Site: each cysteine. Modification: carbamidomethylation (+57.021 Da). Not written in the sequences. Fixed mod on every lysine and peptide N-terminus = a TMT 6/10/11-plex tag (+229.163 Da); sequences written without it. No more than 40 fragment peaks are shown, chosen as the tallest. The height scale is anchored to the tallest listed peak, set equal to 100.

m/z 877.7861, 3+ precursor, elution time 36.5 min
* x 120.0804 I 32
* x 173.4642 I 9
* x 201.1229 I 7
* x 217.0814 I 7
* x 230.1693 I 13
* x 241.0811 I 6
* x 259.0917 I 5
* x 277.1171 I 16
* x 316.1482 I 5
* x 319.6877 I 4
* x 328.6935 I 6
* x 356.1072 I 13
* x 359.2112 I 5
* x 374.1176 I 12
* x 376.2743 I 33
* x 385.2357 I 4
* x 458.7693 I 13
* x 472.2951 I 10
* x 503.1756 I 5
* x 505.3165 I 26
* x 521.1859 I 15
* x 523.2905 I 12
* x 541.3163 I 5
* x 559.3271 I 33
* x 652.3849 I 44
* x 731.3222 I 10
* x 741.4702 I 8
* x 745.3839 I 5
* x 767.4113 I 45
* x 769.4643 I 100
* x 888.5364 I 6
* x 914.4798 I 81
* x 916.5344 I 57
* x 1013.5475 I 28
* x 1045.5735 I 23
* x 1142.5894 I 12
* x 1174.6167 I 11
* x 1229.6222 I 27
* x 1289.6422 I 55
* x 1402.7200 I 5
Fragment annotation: y1 376.2743, y2 505.3165, y3 652.3849, y4 767.4113, y5 914.4798, y6 1013.5475, y7 1142.5894, y8 1229.6222, b1 359.2112, b2 472.2951, b3 559.3271, b5 769.4643, b6 916.5344, b7 1045.5735, b8 1174.6167, b9 1289.6422, b10 1402.7200, b3-H2O 541.3163, a5 741.4702, a6 888.5364, int. IS 201.1229, int. SE 217.0814, int. EE-H2O 241.0811, int. EE 259.0917, int. FE 277.1171, int. DIS 316.1482, int. EED-H2O 356.1072, int. EED 374.1176, int. FEED 521.1859, int. PLFEED 731.3222, F immonium 120.0804, intact tag 230.1693
Top hit: EISPLFEEDISEVFDFEK
Assignment confidence: 0.99
Runners-up: none in contention
Modifications: only the fixed ones
Chemical formula: C116[13C]8H185N21[15N]2O39
Calculated monoisotopic mass: 2630.3409 Da
Precursor mass error: -1.7 ppm
Intensity explained: 93%
Source protein: argininosuccinate lyase (CTHT_0047460, G0S9W9)
Residues: 422-439
Taxon: Chaetomium thermophilum
Order not fixed by the main ion series: P4-L5

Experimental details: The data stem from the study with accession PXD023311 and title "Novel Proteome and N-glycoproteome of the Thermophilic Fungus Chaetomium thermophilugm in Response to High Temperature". The sample was prepared from Thermochaetoides thermophila. The sample: strain: CGMCC 3.17990; material: mycelium; medium: CCM medium; time: 3 days growth; temperature: 30, 50 and 55 °C mixed in one TMT set; fraction: 7. Digest: trypsin. MS2 spectra: HCD, acquired on Q Exactive Plus.